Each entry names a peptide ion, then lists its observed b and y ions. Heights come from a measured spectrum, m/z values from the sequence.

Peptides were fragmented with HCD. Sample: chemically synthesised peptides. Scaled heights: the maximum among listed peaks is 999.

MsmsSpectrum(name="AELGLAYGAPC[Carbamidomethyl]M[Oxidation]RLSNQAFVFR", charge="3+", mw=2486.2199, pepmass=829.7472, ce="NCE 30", ions={175.119: (72, "y1+"), 201.087: (469, "b2+"), 314.171: (102, "b3+"), 371.193: (353, "b4+"), 421.256: (20, "y3+"), 484.277: (129, "b5+"), 555.314: (114, "b6+"), 568.324: (17, "y4+"), 619.344: (18, "y10++"), 639.361: (22, "y5+"), 692.861: (22, "y11++"), 775.398: (23, "b8+"), 821.403: (505, "y13++"), 856.922: (153, "y14++"), 881.463: (37, "y7+"), 885.432: (938, "y15++"), 960.459: (36, "b18++"), 966.964: (999, "y16++"), 1002.483: (861, "y17++"), 1059.025: (160, "y18++"), 1081.579: (28, "y9+"), 1087.535: (365, "y19++"), 1144.077: (73, "y20++")})

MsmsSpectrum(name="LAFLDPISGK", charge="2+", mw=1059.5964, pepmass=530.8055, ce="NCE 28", ions={147.113: (7, "y1+"), 185.128: (579, "b2+"), 204.134: (27, "y2+"), 251.155: (3, "y5++"), 291.166: (118, "y3+"), 308.669: (4, "y6++"), 332.197: (269, "b3+"), 365.211: (6, "y7++"), 404.250: (12, "y4+"), 438.745: (322, "y8++"), 445.281: (26, "b4+"), 474.263: (16, "y9++"), 501.303: (592, "y5+"), 560.308: (36, "b5+"), 616.330: (667, "y6+"), 657.361: (9, "b6+"), 729.414: (516, "y7+"), 770.445: (9, "b7+"), 857.477: (4, "b8+"), 876.483: (999, "y8+"), 947.520: (302, "y9+")})

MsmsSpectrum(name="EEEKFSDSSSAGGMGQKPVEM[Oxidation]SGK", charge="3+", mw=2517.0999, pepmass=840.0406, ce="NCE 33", ions={147.113: (228, "y1+"), 204.134: (248, "y2+"), 259.092: (260, "b2+"), 291.166: (310, "y3+"), 438.202: (126, "y4+"), 567.244: (266, "y5+"), 663.298: (174, "b5+"), 763.365: (999, "y7+"), 783.866: (158, "y16++"), 928.412: (403, "y19++"), 1001.946: (410, "y20++"), 1076.541: (295, "y10+"), 1321.624: (243, "y13+")})

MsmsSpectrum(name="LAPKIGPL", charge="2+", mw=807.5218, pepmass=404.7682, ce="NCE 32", ions={132.102: (37, "y1+"), 185.128: (333, "b2+"), 229.155: (500, "y2+"), 282.181: (6, "b3+"), 286.176: (278, "y3+"), 312.708: (940, "y6++"), 348.226: (6, "y7++"), 399.260: (178, "y4+"), 410.276: (87, "b4+"), 527.355: (434, "y5+"), 580.382: (16, "b6+"), 624.408: (999, "y6+"), 677.434: (6, "b7+"), 695.445: (93, "y7+")})

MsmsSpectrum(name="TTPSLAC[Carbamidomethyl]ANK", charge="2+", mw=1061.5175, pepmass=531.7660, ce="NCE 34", ions={147.113: (118, "y1+"), 203.103: (225, "b2+"), 261.156: (59, "y2+"), 332.193: (41, "y3+"), 430.718: (999, "y8++"), 481.242: (25, "y9++"), 492.223: (131, "y4+"), 500.271: (70, "b5+"), 563.261: (224, "y5+"), 676.345: (225, "y6+"), 763.377: (380, "y7+"), 860.429: (508, "y8+")})

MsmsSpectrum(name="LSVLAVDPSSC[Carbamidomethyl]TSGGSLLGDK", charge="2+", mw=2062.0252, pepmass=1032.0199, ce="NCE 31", ions={147.113: (41, "y1+"), 201.123: (93, "b2+"), 262.140: (28, "y2+"), 300.192: (388, "b3+"), 319.161: (161, "y3+"), 413.276: (128, "b4+"), 432.245: (121, "y4+"), 484.313: (165, "b5+"), 545.329: (52, "y5+"), 583.381: (34, "b6+"), 632.361: (62, "y6+"), 683.319: (173, "y14++"), 689.383: (74, "y7+"), 698.408: (47, "b7+"), 740.833: (17, "y15++"), 746.404: (154, "y8+"), 833.436: (151, "y9+"), 934.484: (92, "y10+"), 1094.515: (85, "y11+"), 1181.547: (104, "y12+"), 1268.579: (101, "y13+"), 1365.631: (999, "y14+"), 1480.658: (391, "y15+"), 1579.727: (143, "y16+"), 1650.764: (100, "y17+")})

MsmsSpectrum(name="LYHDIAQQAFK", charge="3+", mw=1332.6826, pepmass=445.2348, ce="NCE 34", ions={147.113: (454, "y1+"), 265.124: (204, "b4++"), 277.155: (18, "b2+"), 294.181: (404, "y2+"), 357.184: (18, "b6++"), 365.218: (310, "y3+"), 414.214: (229, "b3+"), 421.214: (16, "b7++"), 493.277: (195, "y4+"), 520.762: (72, "b9++"), 529.241: (999, "b4+"), 621.336: (115, "y5+"), 642.325: (269, "b5+"), 692.373: (124, "y6+"), 713.362: (187, "b6+"), 805.457: (25, "y7+"), 841.420: (24, "b7+"), 920.484: (88, "y8+")})

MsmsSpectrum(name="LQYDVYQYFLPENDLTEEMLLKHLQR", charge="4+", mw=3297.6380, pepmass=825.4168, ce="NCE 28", ions={175.119: (21, "y1+"), 242.150: (127, "b2+"), 277.164: (12, "y4++"), 303.178: (15, "y2+"), 341.211: (6, "y5++"), 397.753: (3, "y6++"), 405.213: (22, "b3+"), 416.262: (21, "y3+"), 454.295: (2, "y7++"), 504.285: (3, "y12+++"), 519.816: (6, "y8++"), 520.240: (24, "b4+"), 553.320: (76, "y4+"), 584.337: (4, "y9++"), 619.309: (101, "b5+"), 648.858: (5, "y10++"), 656.007: (572, "y16+++"), 681.415: (33, "y5+"), 693.702: (79, "y17+++"), 699.382: (21, "y11++"), 755.924: (24, "y12++"), 782.372: (47, "b6+"), 794.500: (15, "y6+"), 813.438: (13, "y13++"), 870.459: (61, "y14++"), 907.584: (7, "y7+"), 910.430: (131, "b7+"), 934.980: (39, "y15++"), 965.485: (5, "y23+++"), 983.507: (999, "y16++"), 1019.839: (2, "y24+++"), 1038.624: (7, "y8+"), 1040.049: (139, "y17++"), 1073.494: (135, "b8+"), 1113.583: (77, "y18++"), 1167.667: (7, "y9+"), 1195.115: (40, "y19++"), 1220.562: (70, "b9+"), 1259.144: (3, "y20++"), 1296.709: (5, "y10+"), 1333.646: (12, "b10+"), 1340.676: (2, "y21++"), 1397.757: (6, "y11+"), 1510.841: (3, "y12+")})

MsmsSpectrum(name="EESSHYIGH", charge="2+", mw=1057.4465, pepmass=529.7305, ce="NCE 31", ions={156.077: (999, "y1+"), 213.098: (690, "y2+"), 259.092: (155, "b2+"), 313.656: (253, "y5++"), 326.182: (256, "y3+"), 346.124: (25, "b3+"), 357.172: (158, "y6++"), 400.688: (442, "y7++"), 465.209: (137, "y8++"), 489.246: (427, "y4+"), 570.215: (121, "b5+"), 626.305: (242, "y5+"), 713.337: (131, "y6+"), 733.279: (153, "b6+"), 800.369: (433, "y7+"), 846.363: (79, "b7+"), 903.384: (159, "b8+"), 929.411: (31, "y8+")})

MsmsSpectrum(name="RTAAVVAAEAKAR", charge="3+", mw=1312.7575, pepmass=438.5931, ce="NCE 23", ions={175.119: (51, "y1+"), 187.629: (15, "y3++"), 223.148: (197, "y4++"), 246.156: (100, "y2+"), 250.153: (23, "b5++"), 287.669: (101, "y5++"), 299.687: (299, "b6++"), 323.188: (348, "y6++"), 335.206: (515, "b7++"), 358.706: (578, "y7++"), 370.724: (206, "b8++"), 374.251: (203, "y3+"), 400.230: (205, "b4+"), 408.240: (215, "y8++"), 435.246: (112, "b9++"), 445.288: (547, "y4+"), 457.775: (18, "y9++"), 470.764: (15, "b10++"), 499.299: (999, "b5+"), 574.331: (501, "y5+"), 579.336: (45, "y12++"), 598.367: (664, "b6+"), 645.368: (548, "y6+"), 669.404: (347, "b7+"), 716.405: (490, "y7+"), 740.441: (149, "b8+"), 815.473: (75, "y8+"), 869.484: (81, "b9+"), 940.521: (30, "b10+")})

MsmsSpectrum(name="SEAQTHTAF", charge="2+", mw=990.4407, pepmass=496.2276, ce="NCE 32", ions={166.086: (390, "y1+"), 217.082: (999, "b2+"), 288.119: (99, "b3+"), 327.646: (12, "b6++"), 338.171: (19, "y3+"), 352.672: (16, "y6++"), 378.170: (20, "b7++"), 388.190: (21, "y7++"), 416.178: (17, "b4+"), 475.230: (181, "y4+"), 576.278: (176, "y5+"), 654.284: (26, "b6+"), 704.336: (87, "y6+"), 775.373: (400, "y7+"), 826.369: (28, "b8+"), 904.416: (19, "y8+")})